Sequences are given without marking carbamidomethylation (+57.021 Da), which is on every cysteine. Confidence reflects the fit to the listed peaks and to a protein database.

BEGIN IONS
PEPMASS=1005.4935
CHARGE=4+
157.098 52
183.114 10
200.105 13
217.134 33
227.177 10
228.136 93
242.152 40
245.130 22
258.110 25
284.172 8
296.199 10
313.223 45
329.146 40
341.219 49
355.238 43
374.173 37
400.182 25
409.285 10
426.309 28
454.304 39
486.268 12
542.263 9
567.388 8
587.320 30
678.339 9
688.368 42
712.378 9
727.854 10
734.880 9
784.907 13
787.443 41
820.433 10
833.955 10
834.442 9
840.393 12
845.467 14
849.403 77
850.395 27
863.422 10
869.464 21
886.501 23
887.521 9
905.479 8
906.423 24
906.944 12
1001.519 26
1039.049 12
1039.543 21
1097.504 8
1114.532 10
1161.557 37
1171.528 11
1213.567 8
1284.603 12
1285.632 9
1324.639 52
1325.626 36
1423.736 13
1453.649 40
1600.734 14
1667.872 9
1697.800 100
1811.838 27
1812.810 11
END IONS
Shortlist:
  VGALLLCDM[+15.9949]AHISGLVAAQEAANPFEYCDVVTTTTHK 99%
Mods: oxidation on M9
Calculated monoisotopic mass: 4017.9275 Da
Precursor mass error: +4.3 ppm
Ion assignments:
284.172  y2
486.268  y4
587.320  y5
688.368  y6
787.443  y7
886.501  y8
1001.519  y9
1161.557  y10
1324.639  y11
1453.649  y12
1600.734  y13
1697.800  y14
849.403  y14++
1811.838  y15
906.423  y15++
157.098  b2
228.136  b3
341.219  b4
454.304  b5
567.388  b6
727.854  b14++
869.464  b17++
840.393  y14-H2O++
1097.504  y19-NH3++
313.223  a4
426.309  a5
200.105  int. AQ
217.134  int. PF-CO
227.177  int. LL
242.152  int. GAL
245.130  int. PF
258.110  int. QE
329.146  int. AQE
355.238  int. GALL
374.173  int. PFE
400.182  int. AAQE

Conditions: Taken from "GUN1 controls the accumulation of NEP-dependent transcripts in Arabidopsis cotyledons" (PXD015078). The analysed material came from Arabidopsis thaliana. Sample details: strain: Col-0; genotype: wild type; material: seedlings (cotyledons); treatment: lincomycin; time: 6 days after sowing; extract: soluble protein fraction. Proteins were proteolysed with trypsin. Tandem mass spectra were obtained on Q Exactive.